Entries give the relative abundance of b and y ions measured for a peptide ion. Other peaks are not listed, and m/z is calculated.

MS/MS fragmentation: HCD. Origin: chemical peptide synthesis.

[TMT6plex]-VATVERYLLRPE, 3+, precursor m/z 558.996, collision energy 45
148.060 [7] [y1+]
245.113 [100] [y2+]
329.239 [48] [b1+]
400.276 [57] [b2+]
401.214 [15] [y3+]
443.271 [37] [b6++]
473.777 [15] [y7++]
501.323 [96] [b3+]
514.298 [34] [y4+]
524.803 [19] [b7++]
538.298 [4] [y8++]
581.345 [27] [b8++]
600.392 [34] [b4+]
627.382 [29] [y5+]
637.887 [19] [b9++]
673.875 [15] [y11++]
729.434 [20] [b5+]
790.446 [42] [y6+]
885.536 [3] [b6+]

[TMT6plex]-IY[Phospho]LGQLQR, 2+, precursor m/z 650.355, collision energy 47
175.119 [100] [y1+]
303.178 [22] [y2+]
343.254 [62] [b1+]
416.262 [15] [y3+]
544.320 [5] [y4+]
586.284 [64] [b2+]
601.342 [15] [y5+]
699.368 [25] [b3+]
714.426 [10] [y6+]
756.389 [25] [b4+]
884.448 [18] [b5+]
957.455 [3] [y7+]
1125.591 [3] [b7+]

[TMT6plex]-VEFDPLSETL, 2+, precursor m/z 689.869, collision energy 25
132.102 [17] [y1+]
233.150 [55] [y2+]
720.377 [100] [b4+]
817.429 [12] [b5+]
930.513 [62] [b6+]
1017.545 [29] [b7+]
1146.588 [26] [b8+]

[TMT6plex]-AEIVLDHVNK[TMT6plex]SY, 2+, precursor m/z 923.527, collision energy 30
301.207 [20] [b1+]
430.250 [45] [b2+]
543.334 [49] [b3+]
626.371 [8] [y3+]
642.402 [46] [b4+]
652.364 [45] [y9++]
740.414 [41] [y4+]
755.486 [25] [b5+]
789.474 [63] [b10++]
832.990 [39] [b11++]
839.482 [25] [y5+]
870.513 [100] [b6+]
976.541 [87] [y6+]
1007.572 [21] [b7+]
1091.568 [24] [y7+]
1106.641 [16] [b8+]
1204.652 [26] [y8+]
1303.721 [21] [y9+]

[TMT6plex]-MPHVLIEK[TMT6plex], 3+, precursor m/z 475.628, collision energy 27
298.165 [100] [b3++]
309.705 [4] [y3++]
347.699 [84] [b4++]
361.211 [6] [b1+]
366.247 [2] [y4++]
376.276 [17] [y1+]
404.241 [49] [b5++]
415.781 [1] [y5++]
458.263 [4] [b2+]
460.783 [9] [b6++]
505.318 [47] [y2+]
525.304 [4] [b7++]
595.322 [40] [b3+]
618.402 [51] [y3+]
694.391 [6] [b4+]
731.486 [45] [y4+]
807.475 [1] [b5+]
830.555 [4] [y5+]

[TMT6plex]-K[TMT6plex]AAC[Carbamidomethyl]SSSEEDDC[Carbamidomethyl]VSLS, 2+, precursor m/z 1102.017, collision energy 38
219.134 [3] [y2+]
587.428 [19] [b1+]
640.339 [33] [b8++]
658.465 [9] [b2+]
704.861 [29] [b9++]
729.502 [9] [b3+]
762.374 [49] [b10++]
819.888 [100] [b11++]
889.533 [6] [b4+]
899.903 [31] [b12++]
949.437 [4] [b13++]
976.565 [5] [b5+]
992.953 [3] [b14++]
1063.597 [5] [b6+]
1150.629 [4] [b7+]
1279.672 [6] [b8+]
1408.714 [3] [b9+]
1523.741 [3] [b10+]
1638.768 [3] [b11+]

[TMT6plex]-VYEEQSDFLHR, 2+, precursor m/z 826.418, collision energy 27
175.119 [69] [y1+]
312.178 [12] [y2+]
329.239 [62] [b1+]
425.262 [6] [y3+]
492.302 [19] [b2+]
572.330 [100] [y4+]
621.345 [24] [b3+]
687.357 [3] [y5+]
739.362 [10] [b10++]
750.387 [20] [b4+]
774.389 [8] [y6+]
878.446 [8] [b5+]
902.448 [16] [y7+]
965.478 [3] [b6+]
1031.490 [12] [y8+]
1080.505 [59] [b7+]
1160.533 [14] [y9+]
1227.573 [11] [b8+]
1323.596 [37] [y10+]
1340.657 [11] [b9+]
1477.716 [13] [b10+]

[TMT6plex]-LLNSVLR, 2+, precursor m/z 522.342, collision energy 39
175.119 [100] [y1+]
288.203 [6] [y2+]
343.254 [28] [b1+]
387.271 [4] [y3+]
456.338 [17] [b2+]
474.303 [10] [y4+]
570.381 [32] [b3+]
588.346 [13] [y5+]
657.413 [77] [b4+]
701.430 [34] [y6+]
756.482 [57] [b5+]
869.566 [24] [b6+]

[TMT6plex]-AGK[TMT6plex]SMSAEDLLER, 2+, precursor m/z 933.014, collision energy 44
175.119 [100] [y1+]
301.207 [14] [b1+]
304.162 [8] [y2+]
358.229 [7] [b2+]
417.246 [6] [y3+]
510.799 [7] [b6++]
530.330 [72] [y4+]
546.318 [4] [b7++]
610.839 [6] [b8++]
645.357 [13] [y5+]
668.353 [56] [b9++]
715.487 [6] [b3+]
724.895 [3] [b10++]
802.519 [3] [b4+]
845.436 [3] [y7+]
1020.591 [2] [b6+]
1150.541 [3] [y10+]
1335.698 [7] [b9+]

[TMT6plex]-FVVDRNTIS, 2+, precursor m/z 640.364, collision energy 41
106.050 [3] [y1+]
219.134 [4] [y2+]
320.182 [5] [y3+]
377.239 [60] [b1+]
423.755 [23] [b5++]
476.307 [83] [b2+]
480.777 [15] [b6++]
531.301 [23] [b7++]
575.375 [68] [b3+]
587.843 [8] [b8++]
590.326 [68] [y5+]
690.402 [100] [b4+]
705.353 [11] [y6+]
804.421 [26] [y7+]
903.489 [34] [y8+]
1061.594 [7] [b7+]